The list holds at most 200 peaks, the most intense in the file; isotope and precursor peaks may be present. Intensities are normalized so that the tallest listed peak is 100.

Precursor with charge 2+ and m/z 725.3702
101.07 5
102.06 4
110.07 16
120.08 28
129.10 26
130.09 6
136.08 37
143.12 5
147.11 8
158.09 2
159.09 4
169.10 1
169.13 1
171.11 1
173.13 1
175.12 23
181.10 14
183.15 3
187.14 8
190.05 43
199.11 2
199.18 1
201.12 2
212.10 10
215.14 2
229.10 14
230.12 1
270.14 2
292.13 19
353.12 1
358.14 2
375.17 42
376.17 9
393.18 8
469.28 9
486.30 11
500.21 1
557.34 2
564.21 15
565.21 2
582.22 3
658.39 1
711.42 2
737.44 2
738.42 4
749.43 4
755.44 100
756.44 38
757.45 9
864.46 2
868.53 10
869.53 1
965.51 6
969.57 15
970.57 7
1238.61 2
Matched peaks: 101.07 -> Imm-Q, 136.08 -> Imm-Y, 158.09 -> y1-NH3, 169.10 -> int(AP), 171.11 -> int(PT-CO), 175.12 -> y1, 181.10 -> int(PT-H2O), 187.14 -> int(TI-CO), 190.05 -> b1, 199.11 -> int(PT), 212.10 -> int(QT-H2O), 215.14 -> int(TI), 230.12 -> int(QT), 270.14 -> int(PTA), 292.13 -> int(YQ), 353.12 -> b2, 375.17 -> int(YQT-H2O), 376.17 -> int(YQT-H2O) isotope, 393.18 -> int(YQT), 469.28 -> y4-NH3, 486.30 -> y4, 557.34 -> y5, 564.21 -> b4-H2O, 565.21 -> b4-H2O isotope, 582.22 -> b4, 658.39 -> y6, 755.44 -> y7, 756.44 -> y7 isotope, 757.45 -> y7 2nd isotope, 868.53 -> y8, 869.53 -> y8 isotope, 969.57 -> y9, 970.57 -> y9 isotope
Match: [Acetyl]-M[Oxidation]YQTIPTAPTIR (high)
Molecular formula: C64H104N16O20S
Theoretical neutral mass: 1448.7334 Da
Precursor error: -5.2 ppm
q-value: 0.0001

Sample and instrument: The biological material was derived from Arabidopsis thaliana. Experimental condition: strain: Col-0; material: roots; treatment: naphthyl acetic acid; dose: 5 µM; time: 3 days after treatment (17 days growth); medium: 0.3x Murashige and Skoog, 1% sucrose, liquid; extract: anti-GFP co-immunoprecipitation of crosslinked microsomes. Protease for the digest: trypsin. MS used: Q Exactive.